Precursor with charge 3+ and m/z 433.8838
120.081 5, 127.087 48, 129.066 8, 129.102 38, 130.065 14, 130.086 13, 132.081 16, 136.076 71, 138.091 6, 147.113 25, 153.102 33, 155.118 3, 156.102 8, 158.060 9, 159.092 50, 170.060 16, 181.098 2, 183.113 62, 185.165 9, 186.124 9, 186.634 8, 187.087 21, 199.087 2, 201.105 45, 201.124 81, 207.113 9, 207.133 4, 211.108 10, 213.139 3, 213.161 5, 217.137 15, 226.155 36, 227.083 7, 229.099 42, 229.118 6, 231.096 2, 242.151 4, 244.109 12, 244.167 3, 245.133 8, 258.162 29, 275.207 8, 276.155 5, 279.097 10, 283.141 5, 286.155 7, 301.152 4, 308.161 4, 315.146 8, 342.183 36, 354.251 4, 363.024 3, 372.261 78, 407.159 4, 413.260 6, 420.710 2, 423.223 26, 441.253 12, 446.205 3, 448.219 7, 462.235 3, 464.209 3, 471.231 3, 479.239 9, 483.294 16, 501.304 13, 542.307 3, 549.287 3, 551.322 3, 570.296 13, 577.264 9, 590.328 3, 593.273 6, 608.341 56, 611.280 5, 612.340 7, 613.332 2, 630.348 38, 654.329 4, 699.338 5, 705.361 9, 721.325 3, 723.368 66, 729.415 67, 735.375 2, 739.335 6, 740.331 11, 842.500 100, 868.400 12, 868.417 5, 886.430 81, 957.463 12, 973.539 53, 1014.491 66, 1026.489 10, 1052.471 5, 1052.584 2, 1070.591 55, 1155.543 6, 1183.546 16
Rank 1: VWGAYDGKFEK
Confidence in the match: confident
Alternative assignments: none
PTMs: none
Theoretical neutral mass: 1298.6295 Da
Precursor error: +0.0 ppm
Bonds covered: 9 of 10
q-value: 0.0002
Measured neutral mass: 1298.630 Da
Peaks accounted for:
120.081 immonium F
129.102 y1-H2O
130.086 y1-NH3
136.076 immonium Y
147.113 y1
159.092 immonium W
258.162 a2
276.155 y2
286.155 b2
301.152 internal DGK
315.146 internal WGA
407.159 internal GAYD
423.223 y3
448.219 internal DGKF
462.235 internal GKFE
479.239 y8 2+
551.322 y4
577.264 b10 2+
590.328 y5-H2O
608.341 y5
705.361 y6-H2O
723.368 y6
868.417 y7-H2O
886.430 y7
957.463 y8
1014.491 y9
1183.546 y10-NH3

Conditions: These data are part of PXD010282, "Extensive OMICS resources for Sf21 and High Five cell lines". The study covers Spodoptera frugiperda and Trichoplusia ni. Experimental condition: strain: High Five; material: cells; extract: tryptic peptides, high pH reversed-phase prefractionated; method: MaxQuant Andromeda peak list, HCD FTMS. Cleaved with trypsin. The peak lists were processed by MaxQuant, which moves fragments of known charge to their 1+ m/z.